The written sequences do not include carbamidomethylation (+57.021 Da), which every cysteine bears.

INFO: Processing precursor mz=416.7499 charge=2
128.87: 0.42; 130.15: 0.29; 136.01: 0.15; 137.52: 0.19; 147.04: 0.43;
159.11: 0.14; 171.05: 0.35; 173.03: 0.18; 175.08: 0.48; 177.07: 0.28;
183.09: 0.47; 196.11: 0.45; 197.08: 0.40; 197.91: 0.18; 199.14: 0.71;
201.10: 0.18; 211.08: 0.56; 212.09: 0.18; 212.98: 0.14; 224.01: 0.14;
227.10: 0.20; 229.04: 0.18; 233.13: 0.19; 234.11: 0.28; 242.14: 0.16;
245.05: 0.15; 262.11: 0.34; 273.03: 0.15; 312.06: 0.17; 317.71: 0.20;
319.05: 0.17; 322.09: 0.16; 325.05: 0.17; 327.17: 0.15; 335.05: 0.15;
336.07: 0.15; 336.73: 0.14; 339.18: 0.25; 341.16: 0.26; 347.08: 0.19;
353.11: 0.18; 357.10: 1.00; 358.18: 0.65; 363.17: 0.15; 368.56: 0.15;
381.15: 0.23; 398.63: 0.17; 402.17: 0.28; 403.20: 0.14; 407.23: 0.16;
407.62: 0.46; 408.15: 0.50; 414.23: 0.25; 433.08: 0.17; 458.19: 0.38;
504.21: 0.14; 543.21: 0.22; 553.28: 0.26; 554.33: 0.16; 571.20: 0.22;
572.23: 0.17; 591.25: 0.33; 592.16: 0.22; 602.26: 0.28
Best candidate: QLPLFSK, probable, 95%
Chemical formula: C40H65N9O10
Calculated monoisotopic mass: 831.4854 Da
Explained intensity: 14%
Source protein: Permease (Tery_4001, Q10XK0)
Protein positions: 97-103
Precursor neutral mass: 831.485 Da
Order not shown by the fragments: Q1-L2
Identified fragments:
* 147.04 = y1
* 224.01 = b2-18
* 234.11 = y2
* 242.14 = b2
* 322.09 = b3-17
* 339.18 = b3
* 381.15 = y3
* 407.62 = precursor-18^2
* 591.25 = y5

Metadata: The sample comes from Trichodesmium erythraeum IMS101. Digestion protease: trypsin. The mass spectrometer was Orbitrap Fusion. Fragment tolerance: 0.5 m/z.